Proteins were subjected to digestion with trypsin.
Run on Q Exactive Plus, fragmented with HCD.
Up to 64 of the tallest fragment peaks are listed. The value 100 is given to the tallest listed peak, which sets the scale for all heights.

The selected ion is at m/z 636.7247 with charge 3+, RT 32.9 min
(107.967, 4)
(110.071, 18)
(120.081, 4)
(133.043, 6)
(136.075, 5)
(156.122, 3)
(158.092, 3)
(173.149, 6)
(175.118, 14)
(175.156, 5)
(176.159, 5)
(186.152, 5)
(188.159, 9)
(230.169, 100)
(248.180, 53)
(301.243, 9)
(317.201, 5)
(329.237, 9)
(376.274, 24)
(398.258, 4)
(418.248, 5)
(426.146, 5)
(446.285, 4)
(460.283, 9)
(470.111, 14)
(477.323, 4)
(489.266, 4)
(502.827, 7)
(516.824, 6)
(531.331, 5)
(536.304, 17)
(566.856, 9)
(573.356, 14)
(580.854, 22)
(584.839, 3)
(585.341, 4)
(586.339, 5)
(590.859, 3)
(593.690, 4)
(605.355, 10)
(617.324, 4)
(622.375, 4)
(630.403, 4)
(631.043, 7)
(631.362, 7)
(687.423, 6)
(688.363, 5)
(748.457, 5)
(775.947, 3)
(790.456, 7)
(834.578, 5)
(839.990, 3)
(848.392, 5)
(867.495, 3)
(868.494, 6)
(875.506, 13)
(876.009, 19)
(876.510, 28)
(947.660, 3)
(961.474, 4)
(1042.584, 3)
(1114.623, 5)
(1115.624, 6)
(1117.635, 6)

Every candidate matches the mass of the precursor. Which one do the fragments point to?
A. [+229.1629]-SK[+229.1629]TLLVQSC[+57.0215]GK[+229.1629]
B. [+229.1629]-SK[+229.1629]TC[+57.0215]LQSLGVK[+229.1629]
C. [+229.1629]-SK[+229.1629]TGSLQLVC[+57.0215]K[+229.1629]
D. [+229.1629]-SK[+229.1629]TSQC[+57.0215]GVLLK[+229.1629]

Answer: C

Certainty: highly likely
Matched peaks:
- imm(C(cam)), 133.04
- intact tag, 230.17
- b1, 317.20
- y1, 376.27
- b5^2+, 460.28
- b6^2+, 516.82
- y2, 536.30
- b7^2+, 580.85
- parent-NH3^3+, 631.04
- y4, 748.46
- y5, 876.51